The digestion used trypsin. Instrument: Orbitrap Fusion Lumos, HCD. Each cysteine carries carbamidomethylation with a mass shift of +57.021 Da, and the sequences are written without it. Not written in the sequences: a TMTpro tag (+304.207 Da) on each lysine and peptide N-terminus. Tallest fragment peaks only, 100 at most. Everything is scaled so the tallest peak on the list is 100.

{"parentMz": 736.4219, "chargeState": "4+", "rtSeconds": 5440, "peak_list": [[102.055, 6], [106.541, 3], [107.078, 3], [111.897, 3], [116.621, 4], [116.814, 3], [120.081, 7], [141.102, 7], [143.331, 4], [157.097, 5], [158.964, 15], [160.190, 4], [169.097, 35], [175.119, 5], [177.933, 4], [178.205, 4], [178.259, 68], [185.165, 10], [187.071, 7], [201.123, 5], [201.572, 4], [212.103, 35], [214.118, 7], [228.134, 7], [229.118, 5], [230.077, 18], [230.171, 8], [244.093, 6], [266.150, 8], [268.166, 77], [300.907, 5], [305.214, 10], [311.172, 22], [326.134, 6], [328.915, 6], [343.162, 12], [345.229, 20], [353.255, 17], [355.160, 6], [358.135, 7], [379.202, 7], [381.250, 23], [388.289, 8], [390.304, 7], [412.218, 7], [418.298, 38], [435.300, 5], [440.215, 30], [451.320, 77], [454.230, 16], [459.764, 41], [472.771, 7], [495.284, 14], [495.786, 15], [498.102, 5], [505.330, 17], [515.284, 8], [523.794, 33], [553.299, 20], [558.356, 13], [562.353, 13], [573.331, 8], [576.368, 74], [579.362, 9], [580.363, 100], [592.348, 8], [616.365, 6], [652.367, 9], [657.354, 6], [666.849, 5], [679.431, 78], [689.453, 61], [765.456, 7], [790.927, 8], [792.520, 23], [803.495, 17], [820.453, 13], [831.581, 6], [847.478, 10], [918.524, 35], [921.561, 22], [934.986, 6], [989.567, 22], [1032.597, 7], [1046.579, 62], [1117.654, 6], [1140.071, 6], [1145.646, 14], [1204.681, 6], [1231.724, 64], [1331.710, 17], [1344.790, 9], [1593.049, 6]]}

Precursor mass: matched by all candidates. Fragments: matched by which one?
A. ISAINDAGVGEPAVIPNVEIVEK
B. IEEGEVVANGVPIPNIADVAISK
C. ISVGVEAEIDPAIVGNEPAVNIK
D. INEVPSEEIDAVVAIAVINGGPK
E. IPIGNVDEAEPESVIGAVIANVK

A = ISAINDAGVGEPAVIPNVEIVEK. In terms of matched b and y ions, the counts are 17 for A, 2 for B, 4 for C, 2 for D and 2 for E.

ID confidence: 99%
Explained peaks:
imm. E	102.055
int PA-CO	141.102
int GV	157.097
int PA	169.097
int DA	187.071
int VE-CO	201.123
int PN	212.103
int NV	214.118
int IN	228.134
int VE	229.118
int ND	230.077
int DAG	244.093
int PAV	268.166
tag ion	305.214
int PNV	311.172
int IND	343.162
int GEPA	355.160
int NDAG	358.135
int PAVI	381.250
a1	390.304
b1	418.298
int PNVE	440.215
y1	451.320
b2	505.330
int PNVEI	553.299
b3-H2O	558.356
y2-H2O	562.353
b3	576.368
y2	580.363
int PAVIPN	592.348
y8^2	616.365
int PNVEIV	652.367
y3	679.431
b4	689.453
y4	792.520
b5	803.495
b6	918.524
y5	921.561
b7	989.567
b8	1046.579
a9	1117.654
b9	1145.646
y8	1231.724
b11	1331.710